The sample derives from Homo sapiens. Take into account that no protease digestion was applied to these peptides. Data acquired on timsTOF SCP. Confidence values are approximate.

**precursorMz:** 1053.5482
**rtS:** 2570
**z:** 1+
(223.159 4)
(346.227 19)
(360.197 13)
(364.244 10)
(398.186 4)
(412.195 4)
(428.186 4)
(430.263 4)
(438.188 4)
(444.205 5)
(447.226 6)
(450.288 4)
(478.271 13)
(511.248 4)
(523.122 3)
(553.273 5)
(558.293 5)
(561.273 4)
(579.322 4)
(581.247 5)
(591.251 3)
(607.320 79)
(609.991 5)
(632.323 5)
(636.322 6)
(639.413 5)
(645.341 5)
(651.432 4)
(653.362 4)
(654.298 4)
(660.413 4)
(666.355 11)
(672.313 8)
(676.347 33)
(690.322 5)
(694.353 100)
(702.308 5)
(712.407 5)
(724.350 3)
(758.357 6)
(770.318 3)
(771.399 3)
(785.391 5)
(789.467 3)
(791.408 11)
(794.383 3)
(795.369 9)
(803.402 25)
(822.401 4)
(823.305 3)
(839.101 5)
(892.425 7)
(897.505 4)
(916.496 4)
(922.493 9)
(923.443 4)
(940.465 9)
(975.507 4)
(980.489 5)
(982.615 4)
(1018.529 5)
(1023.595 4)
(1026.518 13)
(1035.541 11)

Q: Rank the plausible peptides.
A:
- HLLNESPML 99%

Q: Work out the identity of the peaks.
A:
b(6): 694.353
b(5): 607.320
b(6)-H2O: 676.347
y(7): 803.402
y(3): 360.197
b(4): 478.271
a(6): 666.355
parent-H2O: 1035.541
b(7): 791.408
b(3): 364.244
y(6)-H2O: 672.313
y(4): 447.226
internal LNES: 444.205
y(7)-H2O: 785.391
y(6): 690.322
internal NESP: 428.186
y(8): 916.496
a(2): 223.159
a(5): 579.322
a(4): 450.288

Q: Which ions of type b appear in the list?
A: b3, b4, b5, b6 and b7.

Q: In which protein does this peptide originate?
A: Nuclear pore complex protein Nup205 (NUP205, Q92621), residues 808 to 816.

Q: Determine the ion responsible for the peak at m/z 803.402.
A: You are looking at y(7) at m/z 803.402, which corresponds to the last 7 residues (LNESPML), charge 1+.